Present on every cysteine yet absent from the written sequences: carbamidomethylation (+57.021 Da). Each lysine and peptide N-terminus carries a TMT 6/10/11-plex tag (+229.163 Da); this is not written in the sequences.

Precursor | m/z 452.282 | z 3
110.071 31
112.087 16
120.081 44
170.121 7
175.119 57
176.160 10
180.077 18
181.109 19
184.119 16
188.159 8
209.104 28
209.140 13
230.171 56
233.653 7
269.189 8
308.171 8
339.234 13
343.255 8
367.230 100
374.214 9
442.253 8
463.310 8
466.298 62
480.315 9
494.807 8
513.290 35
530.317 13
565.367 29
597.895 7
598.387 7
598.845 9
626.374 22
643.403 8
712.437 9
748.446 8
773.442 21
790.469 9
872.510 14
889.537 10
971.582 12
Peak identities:
- Imm-H, 110.071
- Imm-R-NH3, 112.087
- Imm-F, 120.081
- y1, 175.119
- b1++, 184.119
- intact tag, 230.171
- b2++, 233.653
- a1, 339.234
- b1, 367.230
- y3-NH3, 442.253
- b2, 466.298
- y8++, 494.807
- y4-NH3, 513.290
- y4, 530.317
- b3, 565.367
- y5-NH3, 626.374
- y5, 643.403
- b4, 712.437
- y6-NH3, 773.442
- y6, 790.469
- y7-NH3, 872.510
- y7, 889.537
- y8-NH3, 971.582
Putative IDs:
  HVVFIAQRR 0.99
PTMs: only the fixed ones
Elemental formula: C59[13C]4H104N19[15N]O13
Calculated mass: 1353.8196 Da
Intensity explained: 76%
Backbone bonds with an ion: 6 of 8
Protein's organism: Mus musculus
Measured neutral mass: 1353.824 Da

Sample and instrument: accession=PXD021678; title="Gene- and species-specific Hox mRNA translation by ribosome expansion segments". Sample species: Mus musculus. Protease for the digest: trypsin. Instrument: LTQ Orbitrap Elite (fragmentation by HCD).